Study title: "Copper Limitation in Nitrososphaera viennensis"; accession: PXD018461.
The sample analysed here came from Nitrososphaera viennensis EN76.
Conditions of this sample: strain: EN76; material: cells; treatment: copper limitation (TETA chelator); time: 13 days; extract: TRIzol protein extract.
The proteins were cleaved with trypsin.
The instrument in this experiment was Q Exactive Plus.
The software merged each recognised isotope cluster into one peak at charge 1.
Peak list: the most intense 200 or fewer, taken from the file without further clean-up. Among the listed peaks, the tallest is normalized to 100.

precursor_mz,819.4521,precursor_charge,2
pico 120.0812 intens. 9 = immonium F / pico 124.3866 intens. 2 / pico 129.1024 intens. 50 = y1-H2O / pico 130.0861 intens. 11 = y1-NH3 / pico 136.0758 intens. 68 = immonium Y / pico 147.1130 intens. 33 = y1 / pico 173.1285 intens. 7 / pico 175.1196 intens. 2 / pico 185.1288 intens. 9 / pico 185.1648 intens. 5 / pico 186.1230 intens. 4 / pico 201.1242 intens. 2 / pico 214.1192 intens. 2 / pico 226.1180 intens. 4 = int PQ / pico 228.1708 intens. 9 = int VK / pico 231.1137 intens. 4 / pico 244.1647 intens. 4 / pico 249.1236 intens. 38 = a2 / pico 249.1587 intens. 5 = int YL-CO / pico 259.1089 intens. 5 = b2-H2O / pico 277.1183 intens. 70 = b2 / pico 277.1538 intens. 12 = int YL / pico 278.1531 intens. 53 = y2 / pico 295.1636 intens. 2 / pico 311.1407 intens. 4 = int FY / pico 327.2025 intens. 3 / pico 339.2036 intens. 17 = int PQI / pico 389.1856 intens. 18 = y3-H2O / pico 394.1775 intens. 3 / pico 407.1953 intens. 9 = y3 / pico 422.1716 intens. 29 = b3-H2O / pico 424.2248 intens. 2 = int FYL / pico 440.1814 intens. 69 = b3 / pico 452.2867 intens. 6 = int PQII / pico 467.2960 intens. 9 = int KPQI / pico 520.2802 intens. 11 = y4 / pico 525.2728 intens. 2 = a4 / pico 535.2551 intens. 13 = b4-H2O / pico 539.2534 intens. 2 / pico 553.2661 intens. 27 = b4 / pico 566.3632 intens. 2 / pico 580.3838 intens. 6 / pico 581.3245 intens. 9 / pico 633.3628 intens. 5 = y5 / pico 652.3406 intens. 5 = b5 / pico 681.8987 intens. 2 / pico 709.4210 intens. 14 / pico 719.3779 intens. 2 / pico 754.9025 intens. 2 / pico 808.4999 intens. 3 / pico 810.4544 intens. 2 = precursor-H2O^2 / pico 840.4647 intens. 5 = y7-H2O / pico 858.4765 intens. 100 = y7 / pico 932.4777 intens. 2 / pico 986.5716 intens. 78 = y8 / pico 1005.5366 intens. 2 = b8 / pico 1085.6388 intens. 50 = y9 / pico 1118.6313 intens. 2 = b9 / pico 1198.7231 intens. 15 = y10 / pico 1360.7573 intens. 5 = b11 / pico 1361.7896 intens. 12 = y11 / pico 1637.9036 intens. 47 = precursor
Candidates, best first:
#1 EFYLVKPQIIEMK [very high, 99%]
Modifications: none; Molecular formula: C78H124N16O20S; Monoisotopic mass: 1636.8899 Da; Precursor mass error: -0.1 ppm; Bond coverage: 10 of 12; Protein: Nascent polypeptide-associated complex protein (nac, A0A060HKS4); Residues: 36-48; Measured neutral mass: 1636.890 Da; Order not fixed by the main ion series: E1-F2, P7-Q8